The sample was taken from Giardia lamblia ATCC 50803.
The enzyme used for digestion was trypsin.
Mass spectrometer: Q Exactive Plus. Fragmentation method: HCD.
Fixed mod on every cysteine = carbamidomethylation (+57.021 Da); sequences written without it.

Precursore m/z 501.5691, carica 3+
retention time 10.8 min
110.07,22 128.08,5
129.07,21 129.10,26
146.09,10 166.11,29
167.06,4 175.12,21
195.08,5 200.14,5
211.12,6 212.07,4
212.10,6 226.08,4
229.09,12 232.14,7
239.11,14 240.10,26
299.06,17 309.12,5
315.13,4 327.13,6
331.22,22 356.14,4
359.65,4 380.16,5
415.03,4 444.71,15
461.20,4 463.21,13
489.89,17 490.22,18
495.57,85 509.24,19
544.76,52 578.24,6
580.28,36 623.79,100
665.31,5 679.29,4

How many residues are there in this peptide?
It has 13 residues.

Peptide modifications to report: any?
No modification to report.

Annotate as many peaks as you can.
y11++ 623.79; prec-H2O+++ 495.57; y9++ 544.76; y10++ 580.28; y2++ 166.11; b2-NH3 240.10; y2 331.22; y1 175.12; y8++ 509.24; y7++ 444.71; b2-H2O 239.11; b3-NH3 327.13; internal-AEN 315.13

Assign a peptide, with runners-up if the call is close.
QQSAAENAEQDRR
Probability correct: 0.99

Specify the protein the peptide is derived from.
Uncharacterized protein (GL50803_0094287, A8BHF1, Giardia intestinalis), residues 1241 to 1253.

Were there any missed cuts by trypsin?
1 missed, following R12.

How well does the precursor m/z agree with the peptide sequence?
Calculated m/z 501.5696 implies an error of -1.0 ppm.

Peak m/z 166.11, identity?
For m/z 166.11, the assignment is y2++: the last 2 residues (RR), charge 2+.